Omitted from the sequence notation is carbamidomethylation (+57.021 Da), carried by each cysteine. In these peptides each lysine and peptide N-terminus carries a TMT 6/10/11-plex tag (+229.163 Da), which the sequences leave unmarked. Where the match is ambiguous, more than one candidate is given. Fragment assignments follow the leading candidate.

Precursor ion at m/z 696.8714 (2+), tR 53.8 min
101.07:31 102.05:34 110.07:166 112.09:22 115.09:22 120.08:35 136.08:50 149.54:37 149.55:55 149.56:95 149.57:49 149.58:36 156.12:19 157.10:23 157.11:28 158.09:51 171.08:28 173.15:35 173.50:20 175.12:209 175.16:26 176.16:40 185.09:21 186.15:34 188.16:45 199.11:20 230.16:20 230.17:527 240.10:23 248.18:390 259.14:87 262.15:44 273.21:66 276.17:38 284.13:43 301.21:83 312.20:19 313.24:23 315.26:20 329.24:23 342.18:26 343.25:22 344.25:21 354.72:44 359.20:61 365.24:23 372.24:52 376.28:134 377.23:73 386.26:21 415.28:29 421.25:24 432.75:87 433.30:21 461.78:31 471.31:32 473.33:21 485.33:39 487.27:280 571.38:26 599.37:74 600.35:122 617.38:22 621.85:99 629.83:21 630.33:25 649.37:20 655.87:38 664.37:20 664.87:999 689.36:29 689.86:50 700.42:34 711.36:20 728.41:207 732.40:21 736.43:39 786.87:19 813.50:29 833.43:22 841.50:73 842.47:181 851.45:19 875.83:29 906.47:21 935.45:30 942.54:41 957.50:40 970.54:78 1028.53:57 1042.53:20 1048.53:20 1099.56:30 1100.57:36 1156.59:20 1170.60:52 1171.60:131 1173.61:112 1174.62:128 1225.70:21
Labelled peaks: y1 +R = 175.12; y2 +T = 276.17; y7 = 906.47; b1 +A = 301.21; b2 +A = 372.24; b3 +D = 487.27; b4 +L = 600.35; b5 +Q = 728.41; b6 +L = 841.50; b7 +E = 970.54; y1-H2O = 157.11; y1-NH3 = 158.09; y2-NH3 = 259.14; y3-CH4SO = 359.20; y7-CH4SO = 842.47; y8-CH4SO = 957.50; y9-CH4SO = 1028.53; b8-H2O = 1099.56; a1 = 273.21; a2 = 344.25; a5 = 700.42; a6 = 813.50; a7 = 942.54; prec-CH4SO^2 = 664.87; imm(Q) = 101.07; imm(E) = 102.05; imm(R-NH3) = 112.09; cleaved tag = 230.17; b8-H2O iso1 = 1100.57
Ranking: {"AADLQLEM[Oxidation]TR": "99%"}
PTMs: oxidation on M8
Formula: C55[13C]4H102N15[15N]O20S
Theoretical neutral mass: 1391.7282 Da
Bonds covered: 9 of 9
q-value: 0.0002
Precursor neutral mass: 1391.728 Da

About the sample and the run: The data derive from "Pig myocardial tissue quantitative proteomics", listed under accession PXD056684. The sample is from Sus scrofa domesticus. Experimental condition: strain: Large White; material: myocardial tissue. The peptides come from proteins digested with trypsin. Acquisition: HCD on Orbitrap Fusion.